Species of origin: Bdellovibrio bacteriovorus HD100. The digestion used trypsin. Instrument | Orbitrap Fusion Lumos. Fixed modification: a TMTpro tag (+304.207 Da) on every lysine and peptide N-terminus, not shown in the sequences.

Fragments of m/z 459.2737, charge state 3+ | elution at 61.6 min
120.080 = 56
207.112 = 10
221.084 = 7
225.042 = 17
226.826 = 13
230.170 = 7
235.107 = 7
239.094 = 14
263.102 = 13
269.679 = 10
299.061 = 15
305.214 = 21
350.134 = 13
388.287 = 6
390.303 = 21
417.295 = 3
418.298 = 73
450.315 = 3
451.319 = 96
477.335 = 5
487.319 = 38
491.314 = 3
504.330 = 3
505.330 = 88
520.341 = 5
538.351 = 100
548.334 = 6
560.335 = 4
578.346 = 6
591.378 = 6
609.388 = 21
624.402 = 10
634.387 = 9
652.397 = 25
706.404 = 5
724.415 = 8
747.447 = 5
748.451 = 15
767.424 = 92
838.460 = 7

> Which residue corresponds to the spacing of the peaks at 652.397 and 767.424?
The two peaks differ by 115.027; this matches aspartate (D), residue mass 115.027.

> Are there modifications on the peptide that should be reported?
No modification to report.

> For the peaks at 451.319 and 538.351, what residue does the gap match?
Taking the difference yields 87.032, in agreement with serine (S), residue mass 87.032.

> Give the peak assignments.
451.32 y1; 538.35 y2; 269.68 y2++; 609.39 y3; 724.42 y4; 418.30 b1; 505.33 b2; 652.40 b3; 767.42 b4; 838.46 b5; 520.34 y2-H2O; 591.38 y3-H2O; 706.40 y4-H2O; 487.32 b2-H2O; 634.39 b3-H2O; 390.30 a1; 477.34 a2; 624.40 a3; 207.11 int. SF-CO; 235.11 int. SF; 263.10 int. FD; 350.13 int. SFD; 120.08 Imm-F; 305.21 intact tag

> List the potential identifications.
1) ISFDASK (0.99)